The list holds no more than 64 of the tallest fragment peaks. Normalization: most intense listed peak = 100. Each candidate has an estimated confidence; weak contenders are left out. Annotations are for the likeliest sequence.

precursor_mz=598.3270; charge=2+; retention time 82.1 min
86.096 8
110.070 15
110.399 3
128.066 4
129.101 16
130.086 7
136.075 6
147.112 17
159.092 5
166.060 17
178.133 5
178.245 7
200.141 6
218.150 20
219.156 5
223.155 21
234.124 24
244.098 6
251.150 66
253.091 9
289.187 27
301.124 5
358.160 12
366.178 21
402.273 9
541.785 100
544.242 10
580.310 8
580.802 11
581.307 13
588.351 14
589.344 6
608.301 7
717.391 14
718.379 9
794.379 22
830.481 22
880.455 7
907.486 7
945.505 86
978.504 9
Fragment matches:
y1 +K: 147.11
y2 +A: 218.15
y3 +A: 289.19
y4 +I: 402.27
y5 +W: 588.35
y6 +E: 717.39
y7 +L: 830.48
y8 +D: 945.51
y9++ +H: 541.79
b2 +LH: 251.15
b3 +D: 366.18
b5 +LE: 608.30
b6 +W: 794.38
b8 +IA: 978.50
y1-H2O: 129.10
y1-NH3: 130.09
y2-H2O: 200.14
a2: 223.16
a5: 580.31
int HD: 253.09
int DLE: 358.16
int DLEW: 544.24
imm. L/I: 86.10
imm. H: 110.07
imm. W: 159.09
y2 13C: 219.16
Suggested sequence: LHDLEWIAAK
ID confidence: high
Precursor mass error: -0.2 ppm | Intensity explained: 81% | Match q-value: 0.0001 | Order not fixed by the main ion series: none

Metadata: Conditions of this sample: organism: Saccharomyces cerevisiae. For digestion, trypsin was used. Ions fragmented via HCD.